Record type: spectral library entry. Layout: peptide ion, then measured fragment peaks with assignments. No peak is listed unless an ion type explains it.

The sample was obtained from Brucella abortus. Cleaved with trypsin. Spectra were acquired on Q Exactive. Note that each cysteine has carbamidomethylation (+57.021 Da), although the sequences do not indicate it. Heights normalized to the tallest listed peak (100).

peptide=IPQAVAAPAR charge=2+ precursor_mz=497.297
<pre>
172.109, 2.1 [int(QA-CO)]
175.119, 9.6 [y1]
183.150, 12.4 [a2]
198.124, 11.6 [int(PQ-CO)]
200.104, 4.6 [int(QA)]
211.144, 8.8 [b2]
226.119, 50.6 [int(PQ)]
297.156, 28.6 [int(PQA)]
321.193, 2.8 [b3-H2O]
326.182, 10.9 [y3-NH3]
339.203, 3.1 [b3]
343.210, 15.9 [y3]
397.224, 6.1 [y4-NH3]
410.239, 7.0 [b4]
414.247, 17.4 [y4]
432.241, 19.0 [y9-NH3(2+)]
440.752, 50.8 [y9(2+)]
485.285, 52.0 [y5]
584.353, 48.0 [y6]
655.390, 100.0 [y7]
766.422, 11.5 [y8-NH3]
783.442, 56.3 [y8]
880.504, 14.1 [y9]
</pre>
How sure: very strong, 99%

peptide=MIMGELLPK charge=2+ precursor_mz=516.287
<pre>
129.103, 7.9 [y1-H2O]
130.087, 1.1 [y1-NH3]
147.113, 5.1 [y1]
187.072, 3.8 [int(GE)]
189.071, 1.7 [int(MG)]
217.137, 100.0 [a2]
226.156, 6.9 [y2-H2O]
243.135, 1.2 [int(EL)]
244.166, 43.1 [y2]
300.156, 14.4 [int(GEL)]
318.112, 13.9 [int(MGE)]
357.250, 6.2 [y3]
413.240, 4.8 [int(GELL)]
431.196, 16.5 [int(IMGE)]
470.334, 2.1 [y4]
656.399, 13.8 [y6]
787.440, 34.7 [y7]
900.525, 4.0 [y8]
</pre>
How sure: very strong, 99%

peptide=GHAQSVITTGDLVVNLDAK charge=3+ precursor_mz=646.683
<pre>
129.103, 18.1 [y1-H2O]
130.087, 7.8 [y1-NH3]
147.113, 6.9 [y1]
159.077, 5.8 [int(TG)]
175.108, 5.1 [int(TT-CO)]
187.145, 6.7 [int(IT-CO)]
195.087, 27.1 [b2]
200.139, 4.6 [y2-H2O]
201.125, 4.7 [y2-NH3]
203.103, 6.1 [int(TT)]
214.118, 7.9 [int(VN)]
215.140, 12.8 [int(IT)]
218.150, 27.8 [y2]
228.135, 7.7 [int(NL)]
229.119, 6.4 [int(DL)]
256.094, 7.1 [int(TGD-H2O)]
266.125, 5.0 [b3]
274.104, 20.6 [int(TGD)]
313.188, 5.4 [int(VVN)]
333.179, 22.6 [y3]
343.162, 4.9 [int(NLD)]
375.151, 19.0 [int(TTGD)]
388.704, 4.9 [b8-H2O(2+)]
394.184, 12.9 [b4]
414.198, 5.2 [int(NLDA)]
439.233, 6.0 [b9-H2O(2+)]
442.231, 13.4 [int(VNLD)]
446.262, 15.9 [y4]
463.207, 8.0 [b5-H2O]
481.216, 7.0 [b5]
534.261, 5.8 [b11(2+)]
543.279, 5.5 [y5-NH3]
552.286, 13.2 [a6]
560.307, 49.8 [y5]
562.272, 38.4 [b6-H2O]
580.285, 73.3 [b6]
659.375, 100.0 [y6]
675.353, 5.1 [b7-H2O]
693.368, 42.9 [b7]
758.443, 64.6 [y7]
776.401, 17.8 [b8-H2O]
794.417, 13.0 [b8]
871.527, 15.9 [y8]
896.467, 4.6 [b18(2+)]
986.547, 15.7 [y9]
1043.577, 31.6 [y10]
1067.509, 48.6 [b11]
1144.615, 17.0 [y11]
1180.592, 6.9 [b12]
</pre>
How sure: very strong, 99%